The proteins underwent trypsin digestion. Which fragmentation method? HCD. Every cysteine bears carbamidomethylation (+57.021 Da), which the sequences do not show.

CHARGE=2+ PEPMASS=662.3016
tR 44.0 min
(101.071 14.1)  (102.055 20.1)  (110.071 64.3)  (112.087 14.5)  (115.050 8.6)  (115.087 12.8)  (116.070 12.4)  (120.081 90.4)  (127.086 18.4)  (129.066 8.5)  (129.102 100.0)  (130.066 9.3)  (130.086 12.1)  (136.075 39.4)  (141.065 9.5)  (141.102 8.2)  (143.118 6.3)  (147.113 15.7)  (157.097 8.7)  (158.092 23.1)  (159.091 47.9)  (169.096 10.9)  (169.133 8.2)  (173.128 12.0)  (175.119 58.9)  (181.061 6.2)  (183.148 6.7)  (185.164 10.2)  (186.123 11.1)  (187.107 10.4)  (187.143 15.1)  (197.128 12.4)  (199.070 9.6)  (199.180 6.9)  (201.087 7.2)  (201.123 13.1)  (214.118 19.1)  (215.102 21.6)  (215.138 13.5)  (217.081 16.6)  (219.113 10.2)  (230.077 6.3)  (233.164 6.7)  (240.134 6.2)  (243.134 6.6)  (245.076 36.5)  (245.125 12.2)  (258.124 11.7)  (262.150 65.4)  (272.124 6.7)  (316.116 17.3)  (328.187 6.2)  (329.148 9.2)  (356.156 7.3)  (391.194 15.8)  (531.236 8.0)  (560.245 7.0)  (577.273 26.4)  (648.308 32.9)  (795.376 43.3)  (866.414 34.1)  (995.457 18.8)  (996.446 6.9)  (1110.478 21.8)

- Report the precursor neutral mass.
  Taking the proton mass 1.00728 off the m/z and then multiplying by 2 gives 1322.589 Da.

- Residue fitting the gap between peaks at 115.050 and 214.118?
  The gap equals 99.068 and corresponds to valine (V), which has a residue mass of 99.068.

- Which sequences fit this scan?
  GGVDEAFAWESR
Confidence: 99%
Other possibilities: none

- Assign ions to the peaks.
  129.10 int(GV-CO)
120.08 immonium F
262.15 y2
175.12 y1
159.09 immonium W
795.38 y6
245.08 int(DE)
866.41 y7
648.31 y5
577.27 y4
158.09 y1-NH3
1110.48 y9
215.10 int(VD)
102.06 immonium E
214.12 b3
995.46 y8
316.12 int(DEA)
217.08 int(ES)
391.19 y3
112.09 immonium R-NH3
245.13 y2-NH3
258.12 int(AW)
186.12 a3
187.11 int(VD-CO)
219.11 int(AF)
199.07 int(ES-H2O)
329.15 b4
157.10 int(GV)
115.05 b2
201.09 int(EA)
560.25 y4-NH3
272.12 int(GVD)